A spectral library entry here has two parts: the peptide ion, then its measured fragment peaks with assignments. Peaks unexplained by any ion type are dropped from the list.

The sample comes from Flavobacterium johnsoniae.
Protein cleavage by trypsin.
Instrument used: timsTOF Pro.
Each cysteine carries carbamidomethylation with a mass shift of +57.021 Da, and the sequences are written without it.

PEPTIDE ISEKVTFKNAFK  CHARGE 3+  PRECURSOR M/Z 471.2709
    345.175; 10.1 "int SEK"
    444.247; 29.1 "int SEKV"
    479.259; 28.2 "y4"
    541.827; 46.0 "y9++"
    607.358; 24.6 "y5"
    754.423; 46.0 "y6"
    855.465; 77.8 "y7"
    1047.595; 10.5 "b9"
    1298.713; 100.0 "y11"
Confidence: 99%